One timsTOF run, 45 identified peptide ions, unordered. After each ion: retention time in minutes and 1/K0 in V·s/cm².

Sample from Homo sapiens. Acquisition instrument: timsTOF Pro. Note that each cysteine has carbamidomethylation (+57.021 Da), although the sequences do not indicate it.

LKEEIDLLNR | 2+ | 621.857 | 47.4 min | 0.948
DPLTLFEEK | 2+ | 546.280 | 67.3 min | 0.887
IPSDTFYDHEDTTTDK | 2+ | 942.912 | 38.2 min | 1.094
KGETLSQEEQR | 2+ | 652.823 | 11.7 min | 0.931
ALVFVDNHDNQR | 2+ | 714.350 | 34.8 min | 1.002
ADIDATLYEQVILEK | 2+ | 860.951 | 80.3 min | 1.098
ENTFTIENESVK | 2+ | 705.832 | 43.4 min | 0.969
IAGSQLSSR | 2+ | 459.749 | 19.0 min | 0.808
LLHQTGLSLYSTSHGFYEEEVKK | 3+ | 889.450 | 51.8 min | 1.115
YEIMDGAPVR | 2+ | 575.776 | 46.5 min | 0.882
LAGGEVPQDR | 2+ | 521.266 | 23.8 min | 0.835
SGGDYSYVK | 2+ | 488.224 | 22.9 min | 0.814
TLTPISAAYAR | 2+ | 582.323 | 46.2 min | 0.902
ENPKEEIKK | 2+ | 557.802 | 0.5 min | 0.855
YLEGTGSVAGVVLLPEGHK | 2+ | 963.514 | 65.1 min | 1.267
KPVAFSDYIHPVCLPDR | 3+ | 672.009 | 62.0 min | 0.932
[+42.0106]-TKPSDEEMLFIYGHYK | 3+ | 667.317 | 67.4 min | 0.959
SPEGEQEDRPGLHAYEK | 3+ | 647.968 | 24.9 min | 0.895
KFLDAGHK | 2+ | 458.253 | 3.9 min | 0.815
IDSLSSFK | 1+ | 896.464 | 39.6 min | 1.244
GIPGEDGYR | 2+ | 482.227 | 29.4 min | 0.831
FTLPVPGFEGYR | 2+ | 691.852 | 81.3 min | 0.964
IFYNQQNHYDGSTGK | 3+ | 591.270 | 29.1 min | 0.880
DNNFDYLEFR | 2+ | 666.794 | 69.8 min | 0.955
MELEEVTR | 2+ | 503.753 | 37.8 min | 0.845
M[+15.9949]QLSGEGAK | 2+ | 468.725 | 4.6 min | 0.806
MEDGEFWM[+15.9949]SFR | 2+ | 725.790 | 68.7 min | 0.985
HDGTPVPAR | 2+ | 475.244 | 12.4 min | 0.805
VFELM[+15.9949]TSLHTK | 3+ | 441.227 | 44.0 min | 0.778
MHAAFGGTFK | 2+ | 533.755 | 32.0 min | 0.887
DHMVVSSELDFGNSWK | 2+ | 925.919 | 66.3 min | 1.120
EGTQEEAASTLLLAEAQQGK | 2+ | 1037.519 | 64.2 min | 1.195
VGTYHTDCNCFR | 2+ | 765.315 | 26.7 min | 1.012
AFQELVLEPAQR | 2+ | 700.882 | 59.0 min | 0.986
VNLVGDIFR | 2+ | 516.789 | 70.0 min | 0.854
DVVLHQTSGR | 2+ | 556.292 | 19.2 min | 0.879
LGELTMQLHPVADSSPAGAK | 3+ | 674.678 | 55.0 min | 0.887
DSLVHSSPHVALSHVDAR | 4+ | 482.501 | 36.4 min | 0.829
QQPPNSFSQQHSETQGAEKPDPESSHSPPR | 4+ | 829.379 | 26.9 min | 0.967
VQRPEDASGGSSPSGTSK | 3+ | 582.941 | 16.0 min | 0.804
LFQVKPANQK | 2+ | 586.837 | 59.2 min | 0.912
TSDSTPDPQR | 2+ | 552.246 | 14.3 min | 0.847
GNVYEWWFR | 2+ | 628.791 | 77.2 min | 0.911
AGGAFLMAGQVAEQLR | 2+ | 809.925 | 73.2 min | 1.072
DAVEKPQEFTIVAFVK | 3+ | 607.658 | 74.2 min | 0.900